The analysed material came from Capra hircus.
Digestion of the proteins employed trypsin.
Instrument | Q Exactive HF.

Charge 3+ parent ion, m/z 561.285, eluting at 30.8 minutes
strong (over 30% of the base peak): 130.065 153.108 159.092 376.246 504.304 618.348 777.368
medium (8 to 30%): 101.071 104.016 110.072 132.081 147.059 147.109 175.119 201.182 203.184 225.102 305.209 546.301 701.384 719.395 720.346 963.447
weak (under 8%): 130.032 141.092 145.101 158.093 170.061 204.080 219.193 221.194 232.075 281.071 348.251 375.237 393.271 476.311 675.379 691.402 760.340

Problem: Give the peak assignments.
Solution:
y1 +R	175.119
y3 +SL	375.237
y5 +GN	546.301
y6 +C(+71.04)	720.346
y7 +G	777.368
y8 +W	963.447
b1 +(+304.21)-A	376.246
b2 +Q	504.304
b3 +N	618.348
b4 +T	719.395
y1-NH3	158.093
y7-NH3	760.340
b4-H2O	701.384
a1	348.251
a2	476.311
a4	691.402
GC(+71.04)-CO internal	204.080
GC(+71.04) internal	232.075
imm(Q)	101.071
imm(W)	159.092

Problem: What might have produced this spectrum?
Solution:
1) (+304.21)-AQNTWGC(+71.04)GNSLR (90%)